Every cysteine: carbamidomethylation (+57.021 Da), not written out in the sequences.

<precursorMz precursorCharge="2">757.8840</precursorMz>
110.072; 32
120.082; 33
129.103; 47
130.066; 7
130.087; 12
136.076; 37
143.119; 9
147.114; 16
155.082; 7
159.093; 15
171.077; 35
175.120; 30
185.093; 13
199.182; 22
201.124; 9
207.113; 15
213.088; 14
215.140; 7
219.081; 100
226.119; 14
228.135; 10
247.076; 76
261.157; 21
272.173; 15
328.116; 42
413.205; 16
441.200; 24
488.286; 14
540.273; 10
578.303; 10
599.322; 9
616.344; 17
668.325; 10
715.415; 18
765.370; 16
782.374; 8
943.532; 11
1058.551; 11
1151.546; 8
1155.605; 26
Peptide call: DMLPDDIVQNINK
Probability correct: 99%
Other possibilities: -
Modified residues: none | Formula: C64H107N17O23S | Calculated monoisotopic mass: 1513.7446 Da | Bond coverage: 9 of 12 | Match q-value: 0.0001 | Protein's organism: Kuenenia stuttgartiensis | Measured neutral mass: 1513.753 Da | Order not fixed by the main ion series: D1-M2, D6-I7, N10-I11
Peak annotations:
- 147.114: y1
- 261.157: y2
- 488.286: y4
- 616.344: y5
- 715.415: y6
- 943.532: y8
- 1058.551: y9
- 1155.605: y10
- 578.303: y10^2+
- 247.076: b2
- 129.103: y1-18
- 130.087: y1-17
- 599.322: y5-17
- 219.081: a2
- 185.093: internal-PD-28
- 213.088: internal-PD
- 228.135: internal-VQ
- 328.116: internal-PDD
- 441.200: internal-LPDD
- 540.273: internal-PDDIV
- 668.325: internal-PDDIVQ

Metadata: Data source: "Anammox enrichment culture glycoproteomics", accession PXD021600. The study covers Candidatus Kuenenia stuttgartensis and Candidatus Brocadia sapporoensis. The sample: material: enrichment culture biomass. The digestion used trypsin. Acquisition details: instrument Q Exactive, fragmentation HCD.